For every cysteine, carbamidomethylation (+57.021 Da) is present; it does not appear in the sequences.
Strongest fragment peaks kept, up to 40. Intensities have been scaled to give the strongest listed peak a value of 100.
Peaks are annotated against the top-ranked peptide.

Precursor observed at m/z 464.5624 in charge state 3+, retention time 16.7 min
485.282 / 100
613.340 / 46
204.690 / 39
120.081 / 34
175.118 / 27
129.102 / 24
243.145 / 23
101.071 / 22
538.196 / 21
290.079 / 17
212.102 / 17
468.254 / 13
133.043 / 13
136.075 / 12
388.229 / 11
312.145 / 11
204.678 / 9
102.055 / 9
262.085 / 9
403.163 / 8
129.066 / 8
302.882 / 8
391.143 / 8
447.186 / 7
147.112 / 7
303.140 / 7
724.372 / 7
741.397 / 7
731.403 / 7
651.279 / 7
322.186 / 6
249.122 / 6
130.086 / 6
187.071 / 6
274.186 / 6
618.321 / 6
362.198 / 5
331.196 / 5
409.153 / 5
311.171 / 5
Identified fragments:
ion	m/z
y1 +R	175.118
y2 +V	274.186
y3 +N	388.229
y4 +P	485.282
y4++	243.145
y6 +GA	613.340
y7 +Q	741.397
b2 +FT	249.122
b3 +C	409.153
b4 +E	538.196
b5 +I	651.279
y4-NH3	468.254
y7-NH3	724.372
b3-H2O	391.143
int GA	129.066
int PN	212.102
int TC	262.085
int CE	290.079
int PNV	311.171
int CEI	403.163
immonium Q	101.071
immonium E	102.055
immonium F	120.081
immonium C(cam)	133.043
Candidate sequences:
1. FTCEIQGAPNVR	secure, 99%
Calculated monoisotopic mass: 1390.6663 Da
Precursor error: -0.7 ppm
Bond coverage: 9 of 11
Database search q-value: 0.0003
Protein: Titin (Ttn, A2ASS6)
Organism: Mus musculus
Observed mass: 1390.665 Da
Order not shown by the fragments: F1-T2, G7-A8

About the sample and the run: The sample was sourced from Mus musculus. Sample details: treatment: anti-MCCA antibody pull-down. Proteins were subjected to digestion with trypsin. MS/MS on Q Exactive, fragmentation by HCD.